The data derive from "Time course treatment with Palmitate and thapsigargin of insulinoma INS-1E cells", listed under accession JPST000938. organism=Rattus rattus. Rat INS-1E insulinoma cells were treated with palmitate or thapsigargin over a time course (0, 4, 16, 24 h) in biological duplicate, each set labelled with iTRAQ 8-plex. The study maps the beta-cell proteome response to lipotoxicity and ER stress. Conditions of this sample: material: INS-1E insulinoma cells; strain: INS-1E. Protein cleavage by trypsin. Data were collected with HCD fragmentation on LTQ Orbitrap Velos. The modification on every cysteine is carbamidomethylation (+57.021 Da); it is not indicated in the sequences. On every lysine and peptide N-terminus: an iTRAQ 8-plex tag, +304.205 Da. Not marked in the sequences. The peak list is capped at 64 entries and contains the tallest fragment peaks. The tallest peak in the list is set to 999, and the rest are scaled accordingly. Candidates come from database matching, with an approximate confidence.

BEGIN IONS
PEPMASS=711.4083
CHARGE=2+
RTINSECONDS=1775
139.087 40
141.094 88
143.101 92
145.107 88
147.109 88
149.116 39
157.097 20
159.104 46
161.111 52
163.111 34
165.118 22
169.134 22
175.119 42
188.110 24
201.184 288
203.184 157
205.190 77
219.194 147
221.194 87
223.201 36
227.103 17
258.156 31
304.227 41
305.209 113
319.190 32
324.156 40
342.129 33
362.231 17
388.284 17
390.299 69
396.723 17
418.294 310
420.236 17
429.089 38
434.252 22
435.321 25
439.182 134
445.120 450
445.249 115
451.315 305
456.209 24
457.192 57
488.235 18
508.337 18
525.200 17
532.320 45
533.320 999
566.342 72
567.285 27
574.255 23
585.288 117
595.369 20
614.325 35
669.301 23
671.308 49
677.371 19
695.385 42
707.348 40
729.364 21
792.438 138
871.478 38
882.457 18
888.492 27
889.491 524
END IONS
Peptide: LDPPEDK 99%
Modifications: only the fixed ones
Molecular formula: C49[13C]14H104N14[15N]2O20
Calculated monoisotopic mass: 1420.8023 Da
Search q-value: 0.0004
Protein: Pre-mRNA-splicing factor RBM22 (Rbm22, Q4V7D7)
Annotated peaks: b2 (533.320), y5 (889.491), b1 (418.294), y1 (451.315), y4 (792.438), int. DPPE (439.182), y5++ (445.249), tag ion (305.209), y2 (566.342), a1 (390.299), y3 (695.385), int. PPE (324.156), y5-H2O (871.478), int. PED (342.129), y3-H2O (677.371), y4++ (396.723), int. PE (227.103)